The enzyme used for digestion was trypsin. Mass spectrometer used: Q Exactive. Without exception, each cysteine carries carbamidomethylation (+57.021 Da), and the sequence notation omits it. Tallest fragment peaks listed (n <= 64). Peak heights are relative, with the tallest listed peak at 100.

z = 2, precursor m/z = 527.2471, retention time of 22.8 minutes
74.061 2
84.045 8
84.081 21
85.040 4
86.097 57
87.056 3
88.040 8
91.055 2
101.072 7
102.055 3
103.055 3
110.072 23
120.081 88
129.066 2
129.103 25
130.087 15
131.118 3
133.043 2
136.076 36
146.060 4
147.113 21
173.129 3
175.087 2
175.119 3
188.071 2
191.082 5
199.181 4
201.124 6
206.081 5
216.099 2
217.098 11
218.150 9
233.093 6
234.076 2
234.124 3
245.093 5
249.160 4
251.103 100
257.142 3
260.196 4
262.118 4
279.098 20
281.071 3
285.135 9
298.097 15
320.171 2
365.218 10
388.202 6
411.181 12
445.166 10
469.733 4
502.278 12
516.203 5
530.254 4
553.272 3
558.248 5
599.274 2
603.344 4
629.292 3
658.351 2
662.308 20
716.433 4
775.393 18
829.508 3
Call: DYLCHFAK
Conf.: near certain
Runners-up: nothing close
Mods: only the fixed ones
Precursor mass error: +4.5 ppm
Intensity explained: 81%
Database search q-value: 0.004
Explained peaks: y1 147.113 | y2 218.150 | y3 365.218 | y4 502.278 | y5 662.308 | y6 775.393 | y6^2+ 388.202 | y7^2+ 469.733 | b2 279.098 | y1-H2O 129.103 | y1-NH3 130.087 | y2-NH3 201.124 | a1 88.040 | a2 251.103 | internal HF-CO 257.142 | internal HF 285.135 | internal CH 298.097 | internal LCH 411.181 | internal CHF 445.166 | internal CHFA 516.203 | internal LCHF 558.248 | imm K-NH3 84.081 | imm L/I 86.097 | imm H 110.072 | imm F 120.081 | imm C(cam) 133.043 | imm Y 136.076